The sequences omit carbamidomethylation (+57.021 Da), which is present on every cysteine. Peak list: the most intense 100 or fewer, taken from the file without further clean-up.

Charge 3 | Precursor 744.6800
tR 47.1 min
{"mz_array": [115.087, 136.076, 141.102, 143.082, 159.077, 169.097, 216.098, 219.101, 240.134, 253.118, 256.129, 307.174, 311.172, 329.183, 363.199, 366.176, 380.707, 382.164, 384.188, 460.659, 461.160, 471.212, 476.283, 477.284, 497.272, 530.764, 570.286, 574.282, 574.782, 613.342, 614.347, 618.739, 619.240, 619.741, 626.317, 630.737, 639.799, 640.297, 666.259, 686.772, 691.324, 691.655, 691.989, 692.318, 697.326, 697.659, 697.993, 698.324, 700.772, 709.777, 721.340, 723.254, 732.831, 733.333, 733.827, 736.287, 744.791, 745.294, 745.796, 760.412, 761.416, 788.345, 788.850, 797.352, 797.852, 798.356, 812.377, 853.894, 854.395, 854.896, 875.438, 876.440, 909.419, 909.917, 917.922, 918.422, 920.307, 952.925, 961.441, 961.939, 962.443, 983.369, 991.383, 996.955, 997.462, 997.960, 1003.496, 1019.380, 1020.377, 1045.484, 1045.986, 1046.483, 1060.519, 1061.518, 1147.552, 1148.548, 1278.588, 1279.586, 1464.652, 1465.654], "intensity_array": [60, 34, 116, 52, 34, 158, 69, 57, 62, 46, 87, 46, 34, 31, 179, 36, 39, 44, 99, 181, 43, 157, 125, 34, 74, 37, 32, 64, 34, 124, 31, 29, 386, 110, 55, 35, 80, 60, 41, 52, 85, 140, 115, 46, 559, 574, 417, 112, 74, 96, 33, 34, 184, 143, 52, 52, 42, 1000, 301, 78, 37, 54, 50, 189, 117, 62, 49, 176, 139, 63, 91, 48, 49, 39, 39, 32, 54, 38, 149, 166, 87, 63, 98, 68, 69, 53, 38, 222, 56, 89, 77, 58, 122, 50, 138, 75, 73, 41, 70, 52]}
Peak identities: 363.199 y3; 476.283 y4; 613.342 y5; 307.174 y5^2+; 760.412 y6; 380.707 y6^2+; 875.438 y7; 1003.496 y8; 1060.519 y9; 530.764 y9^2+; 1147.552 y10; 574.282 y10^2+; 1278.588 y11; 639.799 y11^2+; 1464.652 y13; 732.831 y13^2+; 797.352 y14^2+; 853.894 y15^2+; 917.922 y16^2+; 961.441 y17^2+; 996.955 y18^2+; 1045.484 y19^2+; 697.326 y19^3+; 143.082 b2; 240.134 b3; 311.172 b4; 788.345 y14-H2O^2+; 909.419 y16-NH3^2+; 952.925 y17-NH3^2+; 115.087 a2; 141.102 internal AP-CO; 159.077 internal AS; 169.097 internal AP; 216.098 internal SQ; 256.129 internal PAS; 329.183 internal SQL; 384.188 internal PASQ; 497.272 internal PASQL; 626.317 internal PASQLE; 477.284 y4 M+1; 574.782 y10^2+ M+1; 614.347 y5 M+1; 640.297 y11^2+ M+1; 697.659 y19^3+ M+1; 697.993 y19^3+ M+2; 698.324 y19^3+ M+3; 733.333 y13^2+ M+1; 761.416 y6 M+1; 788.850 y14-H2O^2+ M+1; 797.852 y14^2+ M+1; 798.356 y14^2+ M+2; 854.395 y15^2+ M+1; 854.896 y15^2+ M+2; 876.440 y7 M+1; 909.917 y16-NH3^2+ M+1; 918.422 y16^2+ M+1; 961.939 y17^2+ M+1; 962.443 y17^2+ M+2; 997.462 y18^2+ M+1; 997.960 y18^2+ M+2; 1045.986 y19^2+ M+1; 1046.483 y19^2+ M+2; 1061.518 y9 M+1; 1148.548 y10 M+1; 1279.586 y11 M+1; 1465.654 y13 M+1
Best match: AAPASQLEGEMSGQDFHLSTR (0.99)
Calculated monoisotopic mass: 2231.0277 Da | Precursor error: -4.3 ppm | Bond coverage: 16 of 20 | From protein: Probable tubulin polyglutamylase TTLL2 (TTLL2, Q9BWV7) | Location: 482-502 | Species: Homo sapiens | Residues whose order the peaks leave open: G9-E10, S19-R21

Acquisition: Species sampled: Homo sapiens. Precursors were fragmented using HCD.